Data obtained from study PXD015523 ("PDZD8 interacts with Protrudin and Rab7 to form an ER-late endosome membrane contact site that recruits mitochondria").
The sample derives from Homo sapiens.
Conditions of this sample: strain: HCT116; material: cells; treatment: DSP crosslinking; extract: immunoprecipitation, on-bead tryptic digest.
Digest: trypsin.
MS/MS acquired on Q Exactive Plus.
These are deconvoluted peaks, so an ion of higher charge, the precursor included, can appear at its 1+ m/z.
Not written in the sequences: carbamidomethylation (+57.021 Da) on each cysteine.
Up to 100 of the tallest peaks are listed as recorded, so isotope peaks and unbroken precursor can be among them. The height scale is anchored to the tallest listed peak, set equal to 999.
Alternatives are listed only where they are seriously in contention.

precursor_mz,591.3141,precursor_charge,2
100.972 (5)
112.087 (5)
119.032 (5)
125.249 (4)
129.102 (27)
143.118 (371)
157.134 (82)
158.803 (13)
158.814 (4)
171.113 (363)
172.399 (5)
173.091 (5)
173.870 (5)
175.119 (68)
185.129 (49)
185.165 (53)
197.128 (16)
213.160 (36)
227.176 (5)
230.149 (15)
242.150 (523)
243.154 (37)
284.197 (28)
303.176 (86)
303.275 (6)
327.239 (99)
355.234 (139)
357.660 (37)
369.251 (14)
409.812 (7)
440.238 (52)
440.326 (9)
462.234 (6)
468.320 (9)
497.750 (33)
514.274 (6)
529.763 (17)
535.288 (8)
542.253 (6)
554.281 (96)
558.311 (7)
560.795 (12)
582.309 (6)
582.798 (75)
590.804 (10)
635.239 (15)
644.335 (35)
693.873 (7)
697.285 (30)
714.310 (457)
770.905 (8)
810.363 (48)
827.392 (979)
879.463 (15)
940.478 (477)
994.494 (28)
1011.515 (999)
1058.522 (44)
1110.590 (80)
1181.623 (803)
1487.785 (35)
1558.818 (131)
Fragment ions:
  112.087 R-17 immonium
  143.118 a2
  157.134 AI-28 internal
  171.113 b2
  175.119 y1
  185.129 AI internal
  227.176 IL internal
  242.150 b3
  243.154 b3 13C
  284.197 VAI internal
  303.176 y2
  327.239 a4
  355.234 b4
  357.660 y5^2+
  440.238 y3
  440.326 a5
  462.234 y7-17^2+
  468.320 b5
  497.750 y8-17^2+
  554.281 y4
  582.309 precursor-18^2+
  582.798 precursor-17^2+
  697.285 y5-17
  714.310 y5
  810.363 y6-17
  827.392 y6
  940.478 y7
  994.494 y8-17
  1011.515 y8
  1110.590 y9
  1181.623 precursor
Best candidate: AVAILCNHQR
Confidence in the match: confident, 99%
Runners-up: none in contention
Molecular formula: C49H84N18O14S
Calculated monoisotopic mass: 1180.6135 Da
Share of listed intensity explained: 91%
Backbone bonds with an ion: 9 of 9
From protein: DNA topoisomerase 1 (TOP1, P11387)
Protein's organism: Homo sapiens
Precursor neutral mass: 1180.614 Da